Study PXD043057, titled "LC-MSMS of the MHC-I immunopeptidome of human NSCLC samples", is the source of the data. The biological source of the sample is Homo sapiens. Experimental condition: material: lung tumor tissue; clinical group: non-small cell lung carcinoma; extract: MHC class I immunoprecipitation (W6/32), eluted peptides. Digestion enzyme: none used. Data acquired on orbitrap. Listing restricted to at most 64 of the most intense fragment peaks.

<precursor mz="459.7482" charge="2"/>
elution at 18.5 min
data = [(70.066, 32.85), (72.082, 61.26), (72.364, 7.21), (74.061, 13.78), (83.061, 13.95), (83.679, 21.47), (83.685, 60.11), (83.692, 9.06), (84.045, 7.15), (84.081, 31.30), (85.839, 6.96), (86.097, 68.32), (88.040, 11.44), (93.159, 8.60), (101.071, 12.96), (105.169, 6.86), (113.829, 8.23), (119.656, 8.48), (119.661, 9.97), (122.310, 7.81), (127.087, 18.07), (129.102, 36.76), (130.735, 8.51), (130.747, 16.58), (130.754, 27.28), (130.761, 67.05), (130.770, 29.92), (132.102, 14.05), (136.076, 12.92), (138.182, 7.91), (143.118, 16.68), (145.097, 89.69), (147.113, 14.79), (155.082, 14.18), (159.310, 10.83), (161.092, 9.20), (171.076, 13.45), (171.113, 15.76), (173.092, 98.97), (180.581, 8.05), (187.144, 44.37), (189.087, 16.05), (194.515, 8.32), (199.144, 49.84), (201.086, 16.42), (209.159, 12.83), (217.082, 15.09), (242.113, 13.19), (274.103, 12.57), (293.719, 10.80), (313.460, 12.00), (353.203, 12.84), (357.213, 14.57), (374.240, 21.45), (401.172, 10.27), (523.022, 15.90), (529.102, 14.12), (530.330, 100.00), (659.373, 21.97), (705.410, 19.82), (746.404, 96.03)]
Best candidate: ATSEGVQVK
Certainty: almost certain
PTMs: none
Theoretical neutral mass: 917.4818 Da
Precursor mass error: +0.0 ppm
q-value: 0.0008
Precursor neutral mass: 917.482 Da
Order not shown by the fragments: A1-T2, G5-V6, Q7-V8
Peak assignments: y5 (530.330), b2 (173.092), y7 (746.404), a2 (145.097), imm. V (72.082), y1-H2O (129.102), imm. K-NH3 (84.081), y6 (659.373), y3 (374.240), y1 (147.113), y3-NH3 (357.213), b2-H2O (155.082), imm. T (74.061), b3-H2O (242.113), imm. Q (101.071), internal-SEG (274.103), imm. E-H2O (84.045)